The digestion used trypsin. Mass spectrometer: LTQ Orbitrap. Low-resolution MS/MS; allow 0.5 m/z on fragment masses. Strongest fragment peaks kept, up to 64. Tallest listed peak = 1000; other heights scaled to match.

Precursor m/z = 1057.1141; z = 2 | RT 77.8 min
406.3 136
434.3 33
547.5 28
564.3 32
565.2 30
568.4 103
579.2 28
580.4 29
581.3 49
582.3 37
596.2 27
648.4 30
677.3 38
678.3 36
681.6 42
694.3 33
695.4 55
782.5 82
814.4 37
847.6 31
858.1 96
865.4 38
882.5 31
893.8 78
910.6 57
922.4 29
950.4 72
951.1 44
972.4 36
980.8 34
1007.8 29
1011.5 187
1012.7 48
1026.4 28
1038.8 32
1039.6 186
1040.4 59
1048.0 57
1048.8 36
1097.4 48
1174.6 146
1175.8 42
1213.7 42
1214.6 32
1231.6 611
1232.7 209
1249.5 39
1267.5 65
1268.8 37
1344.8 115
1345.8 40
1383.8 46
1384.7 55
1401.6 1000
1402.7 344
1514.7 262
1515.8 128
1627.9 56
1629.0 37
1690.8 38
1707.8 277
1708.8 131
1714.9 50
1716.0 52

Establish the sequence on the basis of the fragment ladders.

Precursor at m/z 1057.1141 and 2+, hence neutral mass 2112.214 Da.

From the C-terminus, the y series, with water plus one proton (19.018) as its origin:
y 406.3: +387.3 = a gap of unknown composition
y 568.4: +162.1 = a gap of unknown composition
y 681.6: +113.2 = L/I
y 782.5: +100.9 = T
y 910.6: +128.1 = K/Q
y 1011.5: +100.9 = T
y 1174.6: +163.1 = Y
y 1231.6: +57.0 = G
y 1344.8: +113.2 = L/I
y 1401.6: +56.8 = G
y 1514.7: +113.1 = L/I
y 1627.9: +113.2 = L/I
y 1714.9: +87.0 = S
Spacing between the final y ion and MH+: 398.3 = a gap of unknown composition

Beginning at a proton (1.007), read the b ions from the N-terminus:
b 882.5: +881.5 = a gap of unknown composition
b 1707.8: +825.3 = a gap of unknown composition
From the final b ion to the whole peptide (MH+ minus water): 387.4 = a gap of unknown composition

Combined: <gap 398.3>SLLGLGYT(K/Q)TL<gap 162.1><gap 387.3>. These steps give only the mass of each gap. L = Leu or Ile.

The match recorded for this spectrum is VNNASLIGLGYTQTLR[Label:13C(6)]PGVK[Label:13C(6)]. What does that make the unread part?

398.3 = VNNA (calculated 398.191)
162.1 = R[Label:13C(6)] (calculated 162.121)
387.3 = PGVK[Label:13C(6)] (calculated 387.258)
The peptide's calculated mass is 2112.209 Da.

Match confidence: very high
Explained peaks: 406.3 y4, 568.4 y5, 581.3 b6-H2O, 681.6 y6, 694.3 b7-H2O, 695.4 b7-NH3, 782.5 y7, 814.4 y15++, 858.1 y16++, 865.4 b9-NH3, 882.5 b9, 910.6 y8, 922.4 b10-NH3, 950.4 y18++, 1011.5 y9, 1048.0 precursor-H2O++, 1174.6 y10, 1175.8 y10 isotope, 1213.7 y11-H2O, 1231.6 y11, 1232.7 y11 isotope, 1344.8 y12, 1345.8 y12 isotope, 1383.8 y13-H2O, 1384.7 y13-NH3, 1401.6 y13, 1402.7 y13 isotope, 1514.7 y14, 1515.8 y14 isotope, 1627.9 y15, 1629.0 y15 isotope, 1690.8 b16-NH3, 1707.8 b16, 1708.8 b16 isotope, 1714.9 y16, 1716.0 y16 isotope